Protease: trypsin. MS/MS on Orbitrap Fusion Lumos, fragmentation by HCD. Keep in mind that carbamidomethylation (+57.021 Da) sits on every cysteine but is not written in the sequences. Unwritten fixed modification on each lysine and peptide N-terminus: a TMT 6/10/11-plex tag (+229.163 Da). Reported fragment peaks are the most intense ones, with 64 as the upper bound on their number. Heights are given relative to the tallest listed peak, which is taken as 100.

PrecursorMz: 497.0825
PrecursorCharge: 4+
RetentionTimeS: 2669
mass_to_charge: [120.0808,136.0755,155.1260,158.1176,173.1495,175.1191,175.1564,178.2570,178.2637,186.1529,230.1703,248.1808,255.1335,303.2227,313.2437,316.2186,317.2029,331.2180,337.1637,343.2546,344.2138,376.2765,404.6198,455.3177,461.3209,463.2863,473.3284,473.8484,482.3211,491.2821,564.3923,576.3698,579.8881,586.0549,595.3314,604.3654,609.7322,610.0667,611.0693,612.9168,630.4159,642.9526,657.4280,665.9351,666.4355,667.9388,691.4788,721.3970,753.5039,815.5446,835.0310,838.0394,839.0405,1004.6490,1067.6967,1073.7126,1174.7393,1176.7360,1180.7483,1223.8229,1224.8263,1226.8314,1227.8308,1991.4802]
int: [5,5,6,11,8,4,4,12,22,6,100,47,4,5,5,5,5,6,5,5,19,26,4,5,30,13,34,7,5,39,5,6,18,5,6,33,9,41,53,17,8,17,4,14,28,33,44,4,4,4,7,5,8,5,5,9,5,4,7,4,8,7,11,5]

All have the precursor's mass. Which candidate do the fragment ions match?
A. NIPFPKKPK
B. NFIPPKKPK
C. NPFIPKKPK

Best fit: B

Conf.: very strong
Peak labels: 376.2765: y1, 473.3284: y2, 642.9526: y5++, 691.4788: y6++, 461.3209: y6+++, 344.2138: b1, 491.2821: b2, 604.3654: b3, 455.3177: y2-H2O, 316.2186: a1, 463.2863: a2, 576.3698: a3, 120.0808: immonium F, 230.1703: whole tag